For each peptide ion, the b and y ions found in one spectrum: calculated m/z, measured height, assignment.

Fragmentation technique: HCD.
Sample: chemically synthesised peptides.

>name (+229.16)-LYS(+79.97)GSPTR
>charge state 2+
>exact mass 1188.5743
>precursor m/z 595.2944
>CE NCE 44
                 m/z    RelativeIntensity                  Ion
              175.12                100.0                   y1
              259.14                 24.0                 y5^2
              276.17                  4.0                   y2
              343.25                 68.0                   b1
              373.22                 30.0                   y3
              460.25                  8.0                   y4
              506.32                 19.0                   b2
              517.27                 19.0                   y5

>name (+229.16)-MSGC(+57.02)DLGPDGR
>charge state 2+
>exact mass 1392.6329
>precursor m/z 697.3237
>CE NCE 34
                 m/z    RelativeIntensity                  Ion
              175.12                  7.0                   y1
              232.14                100.0                   y2
              361.21                 18.0                   b1
              444.22                  3.0                   y4
              448.24                  6.0                   b2
              501.24                  7.0                   y5
              505.26                  3.0                   b3
              614.33                 60.0                   y6
              665.29                  4.0                   b4
              729.35                  2.0                   y7
              780.32                 69.0                   b5
              893.41                 13.0                   b6
              946.40                  3.0                   y9
              950.43                 12.0                   b7
             1033.44                  9.0                  y10
             1162.51                 21.0                   b9
             1219.53                  2.0                  b10

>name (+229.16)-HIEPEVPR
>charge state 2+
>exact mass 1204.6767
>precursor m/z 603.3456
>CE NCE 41
                 m/z    RelativeIntensity                  Ion
              175.12                 46.0                   y1
              272.17                 41.0                   y2
              353.71                 14.0                 b4^2
              367.23                 79.0                   b1
              371.24                 46.0                   y3
              418.23                  7.0                 b5^2
              480.31                 36.0                   b2
              597.34                100.0                   y5
              609.36                 69.0                   b3
              706.41                  4.0                   b4
              726.38                 16.0                   y6
              835.45                 44.0                   b5
              839.46                 38.0                   y7
              934.52                  7.0                   b6

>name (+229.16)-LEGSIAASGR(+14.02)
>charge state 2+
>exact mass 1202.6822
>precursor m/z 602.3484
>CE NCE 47
                 m/z    RelativeIntensity                  Ion
              189.13                100.0                   y1
              246.16                 16.0                   y2
              294.68                  2.0                 y6^2
              333.19                 10.0                   y3
              343.25                 43.0                   b1
              404.23                 10.0                   y4
              431.22                  4.0                 y9^2
              472.30                 26.0                   b2
              475.26                 12.0                   y5
              529.32                 22.0                   b3
              588.35                 28.0                   y6
              616.35                 74.0                   b4
              675.38                  3.0                   y7
              729.43                 27.0                   b5
              732.40                 16.0                   y8
              800.47                 19.0                   b6
              861.44                  9.0                   y9
              871.51                  5.0                   b7
              958.54                  1.0                   b8

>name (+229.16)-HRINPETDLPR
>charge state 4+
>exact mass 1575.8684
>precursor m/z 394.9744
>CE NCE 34
                 m/z    RelativeIntensity                  Ion
              136.59                  4.0                 y2^2
              175.12                 21.0                   y1
              250.82                  4.0                 b4^3
              262.17                  6.0                 b2^2
              272.17                 54.0                   y2
              318.71                  2.0                 b3^2
              375.73                100.0                 b4^2
              385.26                 20.0                   y3
              424.26                  5.0                 b5^2
              488.78                 21.0                 b6^2
              500.28                 10.0                   y4
              539.30                  4.0                 b7^2
              596.82                 38.0                 b8^2
              601.33                 10.0                   y5

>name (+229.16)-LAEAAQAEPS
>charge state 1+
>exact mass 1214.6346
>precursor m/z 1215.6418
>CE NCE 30
                 m/z    RelativeIntensity                  Ion
              203.10                  4.0                   y2
              343.25                 21.0                   b1
              414.29                 18.0                   b2
              543.33                 49.0                   b3
              614.37                 53.0                   b4
              685.41                 57.0                   b5
              813.47                 77.0                   b6
              884.50                 71.0                   b7
             1013.55                100.0                   b8
             1110.60                  3.0                   b9

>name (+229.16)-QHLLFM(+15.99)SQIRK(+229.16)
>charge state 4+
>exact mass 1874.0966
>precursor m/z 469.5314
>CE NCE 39
                 m/z    RelativeIntensity                  Ion
              120.08                 11.0                imm F
              248.15                 31.0                 b2^2
              304.69                 19.0                 b3^2
              358.23                 48.0                   b1
              361.23                  6.0                 b4^2
              376.28                 12.0                   y1
              387.26                  5.0                 y4^2
              430.78                 13.0                 y5^2
              434.77                  6.0                 b5^2
              495.29                100.0                   b2
              504.30                  7.0                 y6^2
              577.83                 16.0                 y7^2
              608.37                 10.0                   b3
              634.37                 10.0                 y8^2
              690.92                  1.0                 y9^2
              721.46                  2.0                   b4

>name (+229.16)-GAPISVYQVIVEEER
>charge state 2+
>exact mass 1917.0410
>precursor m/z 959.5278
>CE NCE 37
                 m/z    RelativeIntensity                  Ion
              175.12                 48.0                   y1
              287.19                 59.0                   b1
              304.16                 43.0                   y2
              358.23                100.0                   b2
              433.20                 25.0                   y3
              455.28                 14.0                   b3
              562.25                  8.0                   y4
              568.37                 26.0                   b4
              655.40                 38.0                   b5
              661.32                 12.0                   y5
              732.39                  1.0                y12^2
              754.47                 48.0                   b6
              774.40                 13.0                   y6
              873.47                 11.0                   y7
              917.53                 20.0                   b7
             1001.53                 11.0                   y8
             1045.59                 27.0                   b8
             1144.66                 18.0                   b9
             1164.59                 23.0                   y9
             1257.74                  9.0                  b10
             1263.66                  9.0                  y10
             1350.69                 24.0                  y11
             1356.81                  3.0                  b11
             1463.77                  5.0                  y12
             1485.85                  3.0                  b12
             1560.83                 43.0                  y13
             1614.89                  2.0                  b13
             1631.86                  5.0                  y14
             1743.94                  5.0                  b14

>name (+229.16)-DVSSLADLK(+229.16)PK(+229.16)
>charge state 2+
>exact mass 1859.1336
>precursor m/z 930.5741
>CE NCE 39
                 m/z    RelativeIntensity                  Ion
              345.20                 49.0                   b1
              376.28                 11.0                   y1
              444.27                 20.0                   b2
              473.33                100.0                   y2
              529.85                  2.0                 y5^2
              531.30                 15.0                   b3
              565.37                  2.0                 y6^2
              618.33                 19.0                   b4
              621.91                  2.0                 y7^2
              665.43                  2.0                 y8^2
              694.41                 19.0                 b9^2
              708.94                  2.0                 y9^2
              731.41                 13.0                   b5
              758.48                  6.0                y10^2
              802.45                 10.0                   b6
              830.59                 11.0                   y3
              917.48                 43.0                   b7
              943.67                 22.0                   y4
             1030.56                  9.0                   b8
             1058.70                  6.0                   y5
             1129.73                  8.0                   y6
             1242.82                  2.0                   y7
             1329.85                  3.0                   y8
             1387.82                 12.0                   b9
             1416.88                  4.0                   y9
             1515.95                  2.0                  y10

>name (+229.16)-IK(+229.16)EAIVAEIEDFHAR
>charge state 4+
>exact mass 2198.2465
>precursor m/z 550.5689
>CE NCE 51
                 m/z    RelativeIntensity                  Ion
              175.12                 19.0                   y1
              192.11                  7.0                 y3^2
              246.16                 14.0                   y2
              265.65                  1.0                 y4^2
              343.25                  5.0                   b1
              350.76                  7.0                 b2^2
              383.21                 10.0                   y3
              415.28                 80.0                 b3^2
              450.80                100.0                 b4^2
              507.34                 55.0                 b5^2
              530.28                 20.0                   y4
              556.88                 22.0                 b6^2
              592.39                  6.0                 b7^2
              645.31                  8.0                   y5
              656.92                  2.0                 b8^2
              700.51                  2.0                   b2
              774.35                  7.0                   y6
              829.55                  7.0                   b3
              887.44                  2.0                   y7
              900.59                  8.0                   b4
             1013.68                  3.0                   b5

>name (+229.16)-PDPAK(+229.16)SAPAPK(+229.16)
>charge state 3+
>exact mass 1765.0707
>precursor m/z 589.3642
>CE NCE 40
                 m/z    RelativeIntensity                  Ion
              237.17                  2.0                 y2^2
              376.28                 17.0                   y1
              442.25                100.0                   b2
              473.33                 60.0                   y2
              484.30                  9.0                 b5^2
              527.82                 10.0                 b6^2
              544.37                  6.0                   y3
              563.34                 18.0                 b7^2
              578.88                  5.0                 y7^2
              611.86                  4.0                 b8^2
              614.39                  6.0                 y8^2
              641.42                 36.0                   y4
              647.38                 11.0                 b9^2
              662.92                 69.0                 y9^2
              712.46                  9.0                   y5
              799.49                  8.0                   y6

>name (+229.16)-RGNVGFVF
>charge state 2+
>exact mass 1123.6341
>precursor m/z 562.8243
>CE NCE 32
                 m/z    RelativeIntensity                  Ion
              166.09                 19.0                   y1
              265.15                 13.0                   y2
              328.71                  2.0                 b4^2
              357.22                 20.0                 b5^2
              386.27                  3.0                   b1
              430.75                100.0                 b6^2
              480.28                 71.0                 b7^2
              557.34                  2.0                   b3
              656.40                  3.0                   b4
              713.43                 21.0                   b5
              860.49                 71.0                   b6
              959.56                 14.0                   b7